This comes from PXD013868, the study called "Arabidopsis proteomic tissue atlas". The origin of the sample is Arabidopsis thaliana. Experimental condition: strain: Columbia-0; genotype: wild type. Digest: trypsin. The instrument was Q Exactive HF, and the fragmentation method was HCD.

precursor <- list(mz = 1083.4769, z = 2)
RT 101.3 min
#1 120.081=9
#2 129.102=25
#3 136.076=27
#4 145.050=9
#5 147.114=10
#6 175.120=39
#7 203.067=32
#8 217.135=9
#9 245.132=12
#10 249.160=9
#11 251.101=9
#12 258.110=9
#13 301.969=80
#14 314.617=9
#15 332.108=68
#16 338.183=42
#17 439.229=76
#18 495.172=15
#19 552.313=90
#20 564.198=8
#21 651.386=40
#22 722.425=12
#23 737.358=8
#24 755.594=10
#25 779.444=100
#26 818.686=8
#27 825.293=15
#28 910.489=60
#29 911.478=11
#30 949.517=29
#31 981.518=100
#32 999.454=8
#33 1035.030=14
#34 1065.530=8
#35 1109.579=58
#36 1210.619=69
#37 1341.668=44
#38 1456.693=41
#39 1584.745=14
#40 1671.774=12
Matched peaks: 175.12 = y1; 338.18 = y2; 439.23 = y3; 552.31 = y4; 651.39 = y5; 722.43 = y6; 779.44 = y7; 910.49 = y8; 981.52 = y9; 1109.58 = y10; 1210.62 = y11; 1341.67 = y12; 1456.69 = y13; 1584.75 = y14; 1671.77 = y15; 203.07 = b2; 332.11 = b3; 495.17 = b4; 825.29 = b7; 564.20 = b5-18; 251.10 = internal-YS; 136.08 = Y immonium
Matches: {"SDEYSQDMTQAMGAVLTYR": 0.99}
Backbone bonds with an ion: 17 of 18; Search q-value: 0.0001; Observed mass: 2164.939 Da; Order taken from the database: S1-D2